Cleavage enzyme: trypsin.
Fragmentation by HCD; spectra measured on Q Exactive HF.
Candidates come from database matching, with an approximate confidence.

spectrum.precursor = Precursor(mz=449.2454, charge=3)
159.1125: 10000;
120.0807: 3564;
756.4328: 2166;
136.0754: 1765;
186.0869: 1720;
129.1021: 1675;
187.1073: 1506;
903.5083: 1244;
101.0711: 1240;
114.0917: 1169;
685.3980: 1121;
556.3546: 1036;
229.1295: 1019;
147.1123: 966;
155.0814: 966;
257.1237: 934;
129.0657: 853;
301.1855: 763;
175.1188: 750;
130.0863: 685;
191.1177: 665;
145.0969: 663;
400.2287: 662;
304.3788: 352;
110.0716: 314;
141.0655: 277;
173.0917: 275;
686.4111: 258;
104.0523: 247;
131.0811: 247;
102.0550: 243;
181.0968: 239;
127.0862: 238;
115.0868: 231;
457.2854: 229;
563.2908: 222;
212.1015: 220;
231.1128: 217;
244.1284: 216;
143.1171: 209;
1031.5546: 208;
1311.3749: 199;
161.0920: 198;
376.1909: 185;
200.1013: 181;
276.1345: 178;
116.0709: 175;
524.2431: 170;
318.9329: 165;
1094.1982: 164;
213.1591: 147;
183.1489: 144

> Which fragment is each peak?
m/z 147.1123: y1 +K
m/z 301.1855: y3 +PG
m/z 457.2854: y4 +R
m/z 556.3546: y5 +V
m/z 685.3980: y6 +E
m/z 756.4328: y7 +A
m/z 903.5083: y8 +F
m/z 1031.5546: y10 +GA
m/z 187.1073: b2 +SV
m/z 244.1284: b3 +G
m/z 129.1021: y1-H2O
m/z 130.0863: y1-NH3
m/z 563.2908: b12-NH3^2+
m/z 159.1125: a2
m/z 101.0711: GA-CO internal
m/z 127.0862: PG-CO internal
m/z 129.0657: GA internal
m/z 155.0814: PG internal
m/z 186.0869: GAG internal
m/z 200.1013: AGA internal
m/z 257.1237: GAGA internal
m/z 276.1345: GAF internal
m/z 102.0550: E immonium
m/z 120.0807: F immonium

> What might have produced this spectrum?
SVGAGAFAEVRPGK 99%

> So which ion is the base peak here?
m/z: 159.1125 | Ion: a2 | Description: the first 2 residues (SV), charge 1+, minus CO

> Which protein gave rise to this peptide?
Protein kinase domain-containing protein (PCOR1329_LOCUS75847, A0ABN9XDU8, Prorocentrum cordatum), residues 231 to 244.

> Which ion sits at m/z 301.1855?
m/z 301.1855: y3, the last 3 residues (PGK), charge 1+.